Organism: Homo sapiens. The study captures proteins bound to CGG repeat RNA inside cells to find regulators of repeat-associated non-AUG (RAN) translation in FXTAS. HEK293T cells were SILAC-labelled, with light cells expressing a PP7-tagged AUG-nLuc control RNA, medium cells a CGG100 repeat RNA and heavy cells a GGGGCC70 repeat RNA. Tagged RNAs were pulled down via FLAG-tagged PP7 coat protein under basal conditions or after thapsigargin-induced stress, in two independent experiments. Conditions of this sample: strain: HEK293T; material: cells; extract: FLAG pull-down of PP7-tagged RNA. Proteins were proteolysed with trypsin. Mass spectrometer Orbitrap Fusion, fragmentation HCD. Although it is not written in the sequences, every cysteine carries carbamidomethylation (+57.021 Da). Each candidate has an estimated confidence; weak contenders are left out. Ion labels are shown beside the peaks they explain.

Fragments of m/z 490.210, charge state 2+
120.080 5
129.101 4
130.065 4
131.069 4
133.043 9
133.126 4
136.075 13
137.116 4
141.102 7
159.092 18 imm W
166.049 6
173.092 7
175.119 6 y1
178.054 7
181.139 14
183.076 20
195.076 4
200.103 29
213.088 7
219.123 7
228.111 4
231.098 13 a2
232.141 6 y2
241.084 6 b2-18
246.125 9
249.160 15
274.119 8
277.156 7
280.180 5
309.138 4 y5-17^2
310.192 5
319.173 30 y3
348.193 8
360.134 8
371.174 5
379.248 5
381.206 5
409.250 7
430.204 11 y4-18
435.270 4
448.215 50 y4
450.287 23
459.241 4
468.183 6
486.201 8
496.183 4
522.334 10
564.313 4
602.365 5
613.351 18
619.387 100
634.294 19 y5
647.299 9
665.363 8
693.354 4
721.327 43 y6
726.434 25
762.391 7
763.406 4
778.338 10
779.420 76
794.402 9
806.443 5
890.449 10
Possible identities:
1) EESWESGR (0.99)
Molecular formula: C40H58N12O17
Theoretical neutral mass: 978.4043 Da
Bond coverage: 6 of 7
From protein: Putative RNA-binding protein Luc7-like 1 (LUC7L, Q9NQ29)
Organism: Homo sapiens
Observed mass: 978.405 Da